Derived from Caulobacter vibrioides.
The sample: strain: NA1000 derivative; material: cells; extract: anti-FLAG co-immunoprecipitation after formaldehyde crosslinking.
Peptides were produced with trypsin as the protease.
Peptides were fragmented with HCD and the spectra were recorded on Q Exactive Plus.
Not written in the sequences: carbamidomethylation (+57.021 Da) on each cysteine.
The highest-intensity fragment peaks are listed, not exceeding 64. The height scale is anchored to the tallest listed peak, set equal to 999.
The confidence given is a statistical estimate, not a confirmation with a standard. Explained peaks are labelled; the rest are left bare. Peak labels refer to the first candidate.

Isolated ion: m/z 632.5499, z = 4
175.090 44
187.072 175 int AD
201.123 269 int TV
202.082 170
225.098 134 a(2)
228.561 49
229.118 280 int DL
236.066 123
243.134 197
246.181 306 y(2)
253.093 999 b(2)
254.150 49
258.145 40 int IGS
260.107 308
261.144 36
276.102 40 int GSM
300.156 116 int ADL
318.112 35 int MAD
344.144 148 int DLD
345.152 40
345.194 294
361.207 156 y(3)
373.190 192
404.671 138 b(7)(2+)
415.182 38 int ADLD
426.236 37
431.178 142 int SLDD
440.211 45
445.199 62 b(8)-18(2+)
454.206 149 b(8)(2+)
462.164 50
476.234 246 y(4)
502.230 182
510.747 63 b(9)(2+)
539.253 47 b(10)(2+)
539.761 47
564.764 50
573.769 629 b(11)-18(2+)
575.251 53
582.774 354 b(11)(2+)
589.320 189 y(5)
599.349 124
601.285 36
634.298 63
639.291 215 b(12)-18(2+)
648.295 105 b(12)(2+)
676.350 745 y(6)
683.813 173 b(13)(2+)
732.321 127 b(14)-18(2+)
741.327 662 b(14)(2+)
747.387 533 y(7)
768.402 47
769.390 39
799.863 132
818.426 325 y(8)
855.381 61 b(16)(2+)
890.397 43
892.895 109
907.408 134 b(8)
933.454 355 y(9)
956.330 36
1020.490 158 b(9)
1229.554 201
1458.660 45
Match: DHPYGHTVIGSMADLDAASLDDVK, very strong, 99%
Molecular formula: C108H167N29O39S
Intensity explained: 75%
Cleavages seen: 17 of 23
Organism: Caulobacter vibrioides
Observed mass: 2526.170 Da
Order not fixed by the main ion series: D1-H2, P3-T7, V23-K24